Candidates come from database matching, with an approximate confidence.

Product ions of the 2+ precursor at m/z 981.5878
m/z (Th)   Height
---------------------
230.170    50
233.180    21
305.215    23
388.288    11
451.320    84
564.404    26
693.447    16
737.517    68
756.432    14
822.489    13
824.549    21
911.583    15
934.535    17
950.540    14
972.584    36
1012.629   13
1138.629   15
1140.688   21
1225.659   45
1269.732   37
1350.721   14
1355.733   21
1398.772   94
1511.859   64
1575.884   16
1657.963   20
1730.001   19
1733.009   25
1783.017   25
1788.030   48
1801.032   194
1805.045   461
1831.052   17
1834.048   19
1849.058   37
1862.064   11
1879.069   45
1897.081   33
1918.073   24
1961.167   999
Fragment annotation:
- intact tag, 305.215
- y1, 451.320
- y2, 564.404
- y3, 693.447
- b1, 737.517
- b8²⁺, 756.432
- y4, 822.489
- b2, 824.549
- b3, 911.583
- y5, 950.540
- prec-H2O²⁺, 972.584
- b4, 1012.629
- y7, 1138.629
- b5, 1140.688
- y8, 1225.659
- b6, 1269.732
- b7, 1398.772
- b8, 1511.859
Likeliest peptide: (+304.21)-K(+304.21)SSTQEEIK(+304.21)
Estimated confidence: 99%
Also possible: -
Formula: C67[13C]21H151N15[15N]6O27; Precursor mass error: -0.2 ppm; Share of listed intensity explained: 23%; Bond coverage: 8 of 8; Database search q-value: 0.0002; Species: Rattus norvegicus; Order not shown by the fragments: none

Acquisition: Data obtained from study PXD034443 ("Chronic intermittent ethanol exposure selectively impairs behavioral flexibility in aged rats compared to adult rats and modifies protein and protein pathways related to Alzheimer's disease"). This one is from Rattus norvegicus. Sample conditions: material: hippocampus; time: young adult (8 weeks old at start); tmt mix: ethanol gavage and water gavage rats; fraction: 5. The protein sample was treated with trypsin for digestion. The measurements were made on Q Exactive HF.